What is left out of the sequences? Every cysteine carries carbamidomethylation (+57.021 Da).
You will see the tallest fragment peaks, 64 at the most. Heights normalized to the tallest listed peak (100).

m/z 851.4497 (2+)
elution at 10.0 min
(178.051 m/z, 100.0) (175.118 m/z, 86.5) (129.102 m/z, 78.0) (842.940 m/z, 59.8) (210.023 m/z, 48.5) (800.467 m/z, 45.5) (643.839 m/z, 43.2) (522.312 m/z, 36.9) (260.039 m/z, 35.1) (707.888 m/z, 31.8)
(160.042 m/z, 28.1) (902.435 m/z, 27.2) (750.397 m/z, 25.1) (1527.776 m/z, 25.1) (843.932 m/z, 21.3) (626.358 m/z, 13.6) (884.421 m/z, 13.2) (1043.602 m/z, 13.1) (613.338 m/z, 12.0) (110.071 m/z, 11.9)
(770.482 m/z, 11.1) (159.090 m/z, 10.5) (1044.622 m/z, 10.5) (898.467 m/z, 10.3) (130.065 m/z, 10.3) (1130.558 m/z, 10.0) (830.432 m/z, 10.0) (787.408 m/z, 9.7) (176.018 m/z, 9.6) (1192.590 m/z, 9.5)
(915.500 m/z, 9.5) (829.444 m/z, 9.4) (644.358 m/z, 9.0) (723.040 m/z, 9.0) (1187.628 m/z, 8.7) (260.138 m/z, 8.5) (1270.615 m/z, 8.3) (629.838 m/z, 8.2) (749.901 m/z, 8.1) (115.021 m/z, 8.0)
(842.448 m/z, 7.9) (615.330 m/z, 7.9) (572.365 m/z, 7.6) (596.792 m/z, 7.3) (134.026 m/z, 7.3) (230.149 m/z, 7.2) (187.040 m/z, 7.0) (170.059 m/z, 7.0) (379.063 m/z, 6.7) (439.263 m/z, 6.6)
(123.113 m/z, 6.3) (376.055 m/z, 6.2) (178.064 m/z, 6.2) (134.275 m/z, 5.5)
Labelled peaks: y1 at 175.118 | y4 at 572.365 | y6 at 800.467 | y7 at 915.500 | y8 at 1043.602 | y8²⁺ at 522.312 | y10²⁺ at 615.330 | y11²⁺ at 643.839 | y12²⁺ at 707.888 | b7 at 787.408 | b8 at 902.435 | b10 at 1130.558 | b13 at 1527.776 | y7-NH3 at 898.467 | y13-NH3²⁺ at 749.901 | b8-H2O at 884.421 | a2 at 260.138 | prec-H2O²⁺ at 842.448 | prec-NH3²⁺ at 842.940 | internal TK at 230.149 | imm. W at 159.090
Peptide matches:
1. WTKGGEKDVEQIRR (99%)
Formula: C73H120N24O23
Calculated mass: 1700.8958 Da
Share of listed intensity explained: 46%
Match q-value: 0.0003
Protein: Large ribosomal subunit protein bL9 (rplI, Q9X8U5)
Neutral mass: 1700.885 Da
Residues the ladder does not order: W1-T2, G5-E6, V9-E10, Q11-R13

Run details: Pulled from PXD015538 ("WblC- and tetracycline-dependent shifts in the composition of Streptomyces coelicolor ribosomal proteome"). Species of origin: Streptomyces coelicolor A3(2). The digest was prepared with trypsin. Run on Q Exactive, fragmented with HCD.